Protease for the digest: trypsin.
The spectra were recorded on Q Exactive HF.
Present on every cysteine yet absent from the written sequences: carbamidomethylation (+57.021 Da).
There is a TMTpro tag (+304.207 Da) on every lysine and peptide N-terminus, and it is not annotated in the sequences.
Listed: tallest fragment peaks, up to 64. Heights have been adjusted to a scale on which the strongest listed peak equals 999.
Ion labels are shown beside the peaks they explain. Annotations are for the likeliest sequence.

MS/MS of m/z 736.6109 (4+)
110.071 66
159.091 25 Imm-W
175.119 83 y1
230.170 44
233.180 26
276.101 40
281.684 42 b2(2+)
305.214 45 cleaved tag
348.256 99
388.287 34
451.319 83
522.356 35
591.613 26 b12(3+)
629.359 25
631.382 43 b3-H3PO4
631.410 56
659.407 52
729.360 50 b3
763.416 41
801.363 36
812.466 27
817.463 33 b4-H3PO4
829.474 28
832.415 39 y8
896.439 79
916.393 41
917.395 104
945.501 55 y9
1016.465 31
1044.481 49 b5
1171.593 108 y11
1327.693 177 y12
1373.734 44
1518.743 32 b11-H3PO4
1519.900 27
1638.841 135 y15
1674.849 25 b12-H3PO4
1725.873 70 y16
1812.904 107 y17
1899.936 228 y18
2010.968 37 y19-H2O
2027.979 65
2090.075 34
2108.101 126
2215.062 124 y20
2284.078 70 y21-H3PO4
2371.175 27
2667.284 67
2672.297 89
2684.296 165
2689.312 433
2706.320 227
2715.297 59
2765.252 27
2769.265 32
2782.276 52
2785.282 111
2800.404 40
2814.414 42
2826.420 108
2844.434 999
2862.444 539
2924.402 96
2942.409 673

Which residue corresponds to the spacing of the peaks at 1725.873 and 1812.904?
The residue mass of serine (S) is 87.032, which matches the gap of 87.031.

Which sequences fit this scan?
1) TRS(ph)WESSSPVDRPELEAASPTTR - 90%
2) T(ph)RSWESSSPVDRPELEAASPTTR - 5%
Same sequence; the site is what is uncertain.

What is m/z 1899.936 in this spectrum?
m/z 1899.936 is due to y18, that is, the last 18 residues (SSSPVDRPELEAASPTTR), charge 1+.

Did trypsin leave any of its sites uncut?
Cleavage did not occur after R2; the total is 1.

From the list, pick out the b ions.
b2, b3, b5 and b12.